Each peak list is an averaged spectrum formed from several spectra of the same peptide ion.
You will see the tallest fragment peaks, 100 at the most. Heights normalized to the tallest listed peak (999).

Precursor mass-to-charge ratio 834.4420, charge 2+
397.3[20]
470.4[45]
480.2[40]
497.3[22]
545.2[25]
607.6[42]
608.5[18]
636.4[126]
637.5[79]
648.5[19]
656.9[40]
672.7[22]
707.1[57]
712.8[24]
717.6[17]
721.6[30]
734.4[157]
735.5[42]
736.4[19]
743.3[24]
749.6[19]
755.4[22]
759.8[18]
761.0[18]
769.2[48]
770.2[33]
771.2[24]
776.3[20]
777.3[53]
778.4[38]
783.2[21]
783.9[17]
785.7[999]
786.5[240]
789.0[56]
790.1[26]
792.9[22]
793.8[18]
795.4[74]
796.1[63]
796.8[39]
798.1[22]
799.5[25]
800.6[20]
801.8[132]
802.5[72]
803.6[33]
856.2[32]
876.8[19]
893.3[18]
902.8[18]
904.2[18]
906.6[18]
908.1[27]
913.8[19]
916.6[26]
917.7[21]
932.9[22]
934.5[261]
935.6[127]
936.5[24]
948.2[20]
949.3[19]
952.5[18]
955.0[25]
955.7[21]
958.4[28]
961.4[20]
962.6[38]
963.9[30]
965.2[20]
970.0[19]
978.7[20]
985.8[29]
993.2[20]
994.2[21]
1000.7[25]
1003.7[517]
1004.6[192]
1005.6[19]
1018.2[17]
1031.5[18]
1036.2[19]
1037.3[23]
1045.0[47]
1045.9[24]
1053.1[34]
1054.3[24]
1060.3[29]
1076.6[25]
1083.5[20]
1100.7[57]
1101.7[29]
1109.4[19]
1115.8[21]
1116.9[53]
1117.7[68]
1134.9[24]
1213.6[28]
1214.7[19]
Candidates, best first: {"IIEVHDNIPS(+79.97)PIIK": "very strong"}
Modified residues: phosphorylation on S10
Residues the ladder does not order: I1-V4, D6-I8, P9-S10, P11-K14
Matched peaks: 470.4 -> y4, 636.4 -> y6-H3PO4, 734.4 -> y6, 735.5 -> y6 M+1, 785.7 -> parent-H3PO4++, 916.6 -> b8-H2O, 934.5 -> b8, 935.6 -> b8 M+1, 1076.6 -> y9, 1100.7 -> b10-H3PO4, 1101.7 -> b10-H3PO4 M+1, 1213.6 -> y10, 1214.7 -> y11-H3PO4

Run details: This sample is of Plasmodium falciparum origin. Fragmented by CID. MS2 resolution: low (0.5 m/z tolerance).